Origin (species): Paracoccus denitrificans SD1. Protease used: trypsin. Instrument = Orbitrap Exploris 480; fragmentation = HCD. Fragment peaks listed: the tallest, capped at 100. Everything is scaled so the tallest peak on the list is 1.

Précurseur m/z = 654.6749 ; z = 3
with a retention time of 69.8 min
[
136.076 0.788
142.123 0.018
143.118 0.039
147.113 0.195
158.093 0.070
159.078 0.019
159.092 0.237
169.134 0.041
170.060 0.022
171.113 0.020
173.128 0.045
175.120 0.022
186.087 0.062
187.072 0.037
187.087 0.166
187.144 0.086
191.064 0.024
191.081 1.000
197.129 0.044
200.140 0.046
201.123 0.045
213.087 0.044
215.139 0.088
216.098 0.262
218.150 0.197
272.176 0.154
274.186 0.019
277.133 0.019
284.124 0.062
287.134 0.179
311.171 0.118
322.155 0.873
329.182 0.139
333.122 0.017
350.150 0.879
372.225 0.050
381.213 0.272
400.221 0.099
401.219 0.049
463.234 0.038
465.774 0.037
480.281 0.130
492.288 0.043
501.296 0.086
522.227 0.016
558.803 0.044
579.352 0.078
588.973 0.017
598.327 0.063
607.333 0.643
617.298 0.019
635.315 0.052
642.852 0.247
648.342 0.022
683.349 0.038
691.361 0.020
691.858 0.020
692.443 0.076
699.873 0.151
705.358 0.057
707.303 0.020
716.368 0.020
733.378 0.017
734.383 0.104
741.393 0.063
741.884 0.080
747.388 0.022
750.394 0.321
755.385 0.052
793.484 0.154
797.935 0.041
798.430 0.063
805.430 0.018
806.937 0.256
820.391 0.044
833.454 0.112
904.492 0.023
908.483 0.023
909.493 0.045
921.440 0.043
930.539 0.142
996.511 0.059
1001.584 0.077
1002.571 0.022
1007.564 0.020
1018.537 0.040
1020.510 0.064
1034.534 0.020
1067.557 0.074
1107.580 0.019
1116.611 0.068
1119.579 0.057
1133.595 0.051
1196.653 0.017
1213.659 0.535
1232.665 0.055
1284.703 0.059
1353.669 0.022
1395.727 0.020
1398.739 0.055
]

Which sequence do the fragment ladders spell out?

The precursor, m/z 654.6749 with charge state 3+, has neutral mass 1961.003 Da.

The y series is read from the C-terminus and starts from water plus a proton (19.018):
y1 147.113: +128.095 = K
y2 218.150: +71.037 = A
y3 381.213: +163.063 = Y
y4 480.281: +99.068 = V
y5 579.352: +99.071 = V
y6 692.443: +113.091 = L/I
y7 793.484: +101.041 = T
y8 930.539: +137.055 = H
y9 1001.584: +71.045 = A
y10 1116.611: +115.027 = D
y11 1213.659: +97.048 = P
y12 1284.703: +71.044 = A
y13 1398.739: +114.036 = N
Last y ion to MH+: 563.27 = unidentified residues

b series, read from the N-terminus, starting from a proton (1.007):
b2 350.150: +349.143 = tentatively W + Y, order unknown
b3 463.234: +113.084 = L/I

The complement of y 1398.739 lies 101.04 from b 463.234: T

These singly charged ions give only part of the sequence: {349.143}LTNAPDAHTLVVYAK. I and L are not distinguished.

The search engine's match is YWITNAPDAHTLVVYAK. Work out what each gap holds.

The gap of 349.143 is YW, calculated 349.143.
The peptide's calculated mass is 1961.005 Da.

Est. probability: 0.98
Identified fragments:
136.076 immonium Y
147.113 y1
158.093 internal-NA-CO
159.078 internal-DA-CO
159.092 immonium W
186.087 internal-NA
187.072 internal-DA
187.144 internal-IT-CO
197.129 internal-IT-H2O
200.140 y2-H2O
201.123 y2-NH3
213.087 internal-PD
215.139 internal-IT
216.098 internal-TN
218.150 y2
284.124 internal-APD
287.134 internal-TNA
311.171 internal-ITN-H2O
322.155 a2
329.182 internal-ITN
350.150 b2
381.213 y3
400.221 internal-ITNA
401.219 internal-WIT
463.234 b3
465.774 y8 2+
480.281 y4
492.288 y9-H2O 2+
501.296 y9 2+
522.227 internal-PDAHT
558.803 y10 2+
579.352 y5
598.327 y11-H2O 2+
607.333 y11 2+
635.315 internal-PDAHTL
642.852 y12 2+
691.361 y13-NH3 2+
691.858 y13-NH3 2+ iso1
692.443 y6
699.873 y13 2+
741.393 y14-H2O 2+
750.394 y14 2+
793.484 y7
797.935 y15-H2O 2+
798.430 y15-NH3 2+
806.937 y15 2+
930.539 y8
1001.584 y9
1116.611 y10
1213.659 y11
1284.703 y12
1398.739 y13